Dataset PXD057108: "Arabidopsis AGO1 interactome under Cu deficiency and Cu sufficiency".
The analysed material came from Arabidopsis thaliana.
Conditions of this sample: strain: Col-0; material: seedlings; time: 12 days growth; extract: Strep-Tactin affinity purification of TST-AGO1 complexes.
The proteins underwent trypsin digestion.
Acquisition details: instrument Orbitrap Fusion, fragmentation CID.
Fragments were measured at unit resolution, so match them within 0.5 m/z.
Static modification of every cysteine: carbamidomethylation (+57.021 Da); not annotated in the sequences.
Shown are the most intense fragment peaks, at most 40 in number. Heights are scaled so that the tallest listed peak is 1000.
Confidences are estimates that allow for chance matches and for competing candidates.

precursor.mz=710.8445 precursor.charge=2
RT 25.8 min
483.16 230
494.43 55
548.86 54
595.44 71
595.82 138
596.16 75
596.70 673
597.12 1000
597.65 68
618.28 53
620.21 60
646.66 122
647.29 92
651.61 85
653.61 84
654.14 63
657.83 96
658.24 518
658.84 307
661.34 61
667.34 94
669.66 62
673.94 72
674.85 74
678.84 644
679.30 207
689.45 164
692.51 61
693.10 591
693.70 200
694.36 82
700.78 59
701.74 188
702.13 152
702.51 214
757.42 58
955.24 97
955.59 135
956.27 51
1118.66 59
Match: NFGM[+15.9949]PTPHGYRK
P(correct): 0.90
PTMs: oxidation on M4 | Mass error: +1.9 ppm | Matched intensity: 7% | Bond coverage: 3 of 11 | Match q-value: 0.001 | Stretches of unproven order: N1-M4, P5-T6, P7-Y10, R11-K12
Marked peaks:
- y6, 757.42
- y8 +PT, 955.59
- b10, 1118.66
- b6-NH3, 647.29
- prec-H2O++, 701.74